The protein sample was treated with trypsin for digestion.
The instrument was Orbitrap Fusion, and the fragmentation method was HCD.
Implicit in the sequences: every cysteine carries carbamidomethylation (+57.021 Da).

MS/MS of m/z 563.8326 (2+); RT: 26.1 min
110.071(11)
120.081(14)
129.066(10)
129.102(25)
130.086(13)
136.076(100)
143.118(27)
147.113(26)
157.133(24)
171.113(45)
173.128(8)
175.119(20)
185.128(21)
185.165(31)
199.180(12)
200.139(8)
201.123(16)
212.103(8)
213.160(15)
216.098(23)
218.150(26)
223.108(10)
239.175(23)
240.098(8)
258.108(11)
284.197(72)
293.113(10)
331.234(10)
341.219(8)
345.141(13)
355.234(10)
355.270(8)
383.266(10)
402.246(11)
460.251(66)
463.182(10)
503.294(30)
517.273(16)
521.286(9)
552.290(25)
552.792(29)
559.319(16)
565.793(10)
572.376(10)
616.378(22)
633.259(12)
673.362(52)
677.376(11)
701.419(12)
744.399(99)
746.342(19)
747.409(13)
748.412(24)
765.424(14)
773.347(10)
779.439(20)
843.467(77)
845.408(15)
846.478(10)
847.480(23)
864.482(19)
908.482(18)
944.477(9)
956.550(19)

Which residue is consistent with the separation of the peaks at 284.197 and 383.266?
A difference of 99.069 is observed; it matches valine (V), residue mass 99.068.

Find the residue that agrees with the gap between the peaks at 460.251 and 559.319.
The match is valine (V): gap 99.068, residue mass 99.068.

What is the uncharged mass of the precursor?
M = (m/z − 1.00728) × 2 = 1125.651 Da.

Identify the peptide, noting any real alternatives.
* VAIVANVPTSR, confident

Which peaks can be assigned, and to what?
143.118  a2
171.113  b2
175.119  y1
284.197  b3
355.234  int AIVA
355.270  a4
383.266  b4
460.251  y4
559.319  y5
673.362  y6
744.399  y7
843.467  y8
956.550  y9

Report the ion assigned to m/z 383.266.
The ion at m/z 383.266 is b4, corresponding to the first 4 residues (VAIV), charge 1+.

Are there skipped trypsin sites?
The peptide contains none.

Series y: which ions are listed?
y1, y4, y5, y6, y7, y8 and y9.

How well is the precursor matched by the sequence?
Compared with the calculated m/z (563.8326), the error amounts to 0.0 ppm.